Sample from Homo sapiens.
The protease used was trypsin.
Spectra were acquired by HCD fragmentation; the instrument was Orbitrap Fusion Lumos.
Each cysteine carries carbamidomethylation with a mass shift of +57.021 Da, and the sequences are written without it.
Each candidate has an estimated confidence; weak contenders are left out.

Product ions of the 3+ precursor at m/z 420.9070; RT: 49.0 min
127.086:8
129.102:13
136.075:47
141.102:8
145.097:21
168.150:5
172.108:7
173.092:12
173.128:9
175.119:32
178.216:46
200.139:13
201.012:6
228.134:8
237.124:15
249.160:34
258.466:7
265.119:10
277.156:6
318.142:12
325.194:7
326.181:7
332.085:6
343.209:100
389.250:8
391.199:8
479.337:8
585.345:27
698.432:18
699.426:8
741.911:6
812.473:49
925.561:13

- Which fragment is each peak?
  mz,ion
136.08,imm. Y
145.10,a2
172.11,y3++
173.09,b2
175.12,y1
200.14,IN-CO internal
228.13,IN internal
237.12,TY-CO internal
249.16,YI-CO internal
265.12,TY internal
277.16,YI internal
318.14,b3-H2O
326.18,y3-NH3
343.21,y3
391.20,YIN internal
585.35,y4
698.43,y5
812.47,y6
925.56,y7

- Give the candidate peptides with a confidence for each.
  ATYINLK(gg)PAR, probability 99%

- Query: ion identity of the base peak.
  The peak at m/z 343.209 comes from y3, that is, the last 3 residues (PAR), charge 1+.

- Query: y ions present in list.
  y1, y3, y4, y5, y6 and y7.

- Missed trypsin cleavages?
  It has none.

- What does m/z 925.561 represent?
  The signal at m/z 925.561 is annotated y7: the last 7 residues (INLKPAR), charge 1+.